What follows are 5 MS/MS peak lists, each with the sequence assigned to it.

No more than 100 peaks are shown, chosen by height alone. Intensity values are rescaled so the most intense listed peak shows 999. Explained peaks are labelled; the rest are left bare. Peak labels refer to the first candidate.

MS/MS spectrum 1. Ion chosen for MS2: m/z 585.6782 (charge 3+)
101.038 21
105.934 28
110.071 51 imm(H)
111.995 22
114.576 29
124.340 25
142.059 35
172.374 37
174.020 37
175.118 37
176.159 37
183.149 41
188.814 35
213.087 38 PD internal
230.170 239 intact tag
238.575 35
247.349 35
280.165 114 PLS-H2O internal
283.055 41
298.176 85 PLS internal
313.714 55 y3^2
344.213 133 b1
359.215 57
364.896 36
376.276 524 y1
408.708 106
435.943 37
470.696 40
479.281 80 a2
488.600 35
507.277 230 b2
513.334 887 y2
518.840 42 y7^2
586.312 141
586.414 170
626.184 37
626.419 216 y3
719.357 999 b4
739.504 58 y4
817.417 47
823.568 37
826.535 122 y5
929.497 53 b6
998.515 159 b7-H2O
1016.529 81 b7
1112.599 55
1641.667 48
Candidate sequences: {"[+229.1629]-NYPDPLSIIHK[+229.1629]": 0.99}
Precursor error: -0.3 ppm; Matched intensity: 76%; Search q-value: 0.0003; Source protein: Isoleucine--tRNA ligase, cytoplasmic (IARS1, A0A8C0M0E3); Residues whose order the peaks leave open: P3-D4, P5-L6

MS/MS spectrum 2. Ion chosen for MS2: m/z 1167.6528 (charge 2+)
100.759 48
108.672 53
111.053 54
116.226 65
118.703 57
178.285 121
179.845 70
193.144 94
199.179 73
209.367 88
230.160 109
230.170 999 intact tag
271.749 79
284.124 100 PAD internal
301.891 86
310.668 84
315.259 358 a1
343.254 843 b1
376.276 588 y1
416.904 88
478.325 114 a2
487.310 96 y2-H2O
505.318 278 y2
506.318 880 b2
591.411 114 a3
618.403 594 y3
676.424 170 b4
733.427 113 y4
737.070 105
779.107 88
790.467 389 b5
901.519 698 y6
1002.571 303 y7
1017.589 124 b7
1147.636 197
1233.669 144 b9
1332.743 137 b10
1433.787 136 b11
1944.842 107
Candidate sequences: {"[+229.1629]-LYIGNLNESVTPADLEK[+229.1629]": 0.99}
Precursor error: +1.1 ppm; Matched intensity: 81%; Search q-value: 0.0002; Source protein: Insulin-like growth factor 2 mRNA-binding protein 1 (IGF2BP1, A0A8C0Q723); Residues whose order the peaks leave open: I3-G4, L6-N7, E8-S9, P12-A13

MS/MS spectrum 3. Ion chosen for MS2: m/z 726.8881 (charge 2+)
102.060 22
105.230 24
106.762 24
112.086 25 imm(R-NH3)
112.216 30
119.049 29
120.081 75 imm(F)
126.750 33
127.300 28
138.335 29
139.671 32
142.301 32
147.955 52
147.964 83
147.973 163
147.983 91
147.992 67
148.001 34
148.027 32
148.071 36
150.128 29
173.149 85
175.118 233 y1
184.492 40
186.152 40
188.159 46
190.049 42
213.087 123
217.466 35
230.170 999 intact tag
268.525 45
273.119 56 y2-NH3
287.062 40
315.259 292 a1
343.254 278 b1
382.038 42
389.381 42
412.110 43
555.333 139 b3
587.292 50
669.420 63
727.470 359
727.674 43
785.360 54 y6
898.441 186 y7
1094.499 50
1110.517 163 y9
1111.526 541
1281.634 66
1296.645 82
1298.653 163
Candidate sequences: {"[+229.1629]-LPDIFQGYDR": 0.90}
Precursor error: +0.3 ppm; Matched intensity: 46%; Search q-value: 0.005; Residues whose order the peaks leave open: P2-D3, F5-D9

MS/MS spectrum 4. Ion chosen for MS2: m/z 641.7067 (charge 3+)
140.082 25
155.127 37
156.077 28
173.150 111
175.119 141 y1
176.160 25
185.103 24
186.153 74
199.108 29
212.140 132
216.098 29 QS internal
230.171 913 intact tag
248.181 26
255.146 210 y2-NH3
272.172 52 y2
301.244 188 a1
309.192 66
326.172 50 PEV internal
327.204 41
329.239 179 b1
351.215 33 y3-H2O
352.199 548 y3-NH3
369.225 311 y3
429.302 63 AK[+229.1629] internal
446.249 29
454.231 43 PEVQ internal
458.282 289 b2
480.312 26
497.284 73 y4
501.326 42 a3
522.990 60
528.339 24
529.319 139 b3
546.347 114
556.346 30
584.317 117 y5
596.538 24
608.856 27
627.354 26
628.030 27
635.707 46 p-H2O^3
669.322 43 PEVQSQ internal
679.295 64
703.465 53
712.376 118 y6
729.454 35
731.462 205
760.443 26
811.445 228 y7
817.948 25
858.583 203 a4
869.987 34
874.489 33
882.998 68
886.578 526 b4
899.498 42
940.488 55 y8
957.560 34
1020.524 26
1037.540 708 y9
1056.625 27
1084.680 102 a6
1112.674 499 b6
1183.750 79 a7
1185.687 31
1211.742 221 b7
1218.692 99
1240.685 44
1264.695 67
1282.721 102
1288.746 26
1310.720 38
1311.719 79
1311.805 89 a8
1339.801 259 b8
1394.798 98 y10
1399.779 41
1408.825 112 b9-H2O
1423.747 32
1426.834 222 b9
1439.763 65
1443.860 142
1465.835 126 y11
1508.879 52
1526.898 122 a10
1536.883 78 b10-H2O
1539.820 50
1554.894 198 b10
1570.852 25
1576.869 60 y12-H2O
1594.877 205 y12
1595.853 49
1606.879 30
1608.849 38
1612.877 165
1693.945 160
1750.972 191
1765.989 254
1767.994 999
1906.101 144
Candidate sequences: {"[+229.1629]-VEAK[+229.1629]PEVQSQPPR": 0.99}
Precursor error: -0.4 ppm; Matched intensity: 63%; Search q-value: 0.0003; Source protein: Ras GTPase-activating protein-binding protein 2 (G3BP2, A0A8C0RLB6); Residues whose order the peaks leave open: none

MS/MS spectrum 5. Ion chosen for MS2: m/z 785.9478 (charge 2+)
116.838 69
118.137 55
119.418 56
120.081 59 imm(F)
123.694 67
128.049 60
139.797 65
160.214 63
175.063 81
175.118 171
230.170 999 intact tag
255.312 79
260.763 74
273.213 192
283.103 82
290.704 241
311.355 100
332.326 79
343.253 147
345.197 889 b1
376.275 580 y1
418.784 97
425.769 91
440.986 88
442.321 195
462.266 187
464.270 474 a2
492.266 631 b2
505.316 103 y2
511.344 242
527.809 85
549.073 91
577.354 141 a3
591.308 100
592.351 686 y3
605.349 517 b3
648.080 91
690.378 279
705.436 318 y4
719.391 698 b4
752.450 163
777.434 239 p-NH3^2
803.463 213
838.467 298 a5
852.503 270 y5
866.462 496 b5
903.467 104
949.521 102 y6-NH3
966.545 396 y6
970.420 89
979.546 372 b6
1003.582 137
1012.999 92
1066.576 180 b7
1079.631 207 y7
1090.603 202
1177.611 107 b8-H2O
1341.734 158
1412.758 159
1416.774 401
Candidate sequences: {"[+229.1629]-DFINFISEK[+229.1629]": 0.99}
Precursor error: +0.1 ppm; Matched intensity: 64%; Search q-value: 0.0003; Residues whose order the peaks leave open: none

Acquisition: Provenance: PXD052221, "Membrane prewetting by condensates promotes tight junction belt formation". The sample comes from Canis lupus familiaris. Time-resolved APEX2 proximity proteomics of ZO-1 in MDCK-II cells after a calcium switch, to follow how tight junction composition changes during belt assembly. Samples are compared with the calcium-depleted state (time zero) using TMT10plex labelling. Digestion enzyme: trypsin. Measurements were performed with Orbitrap Fusion Lumos as the instrument.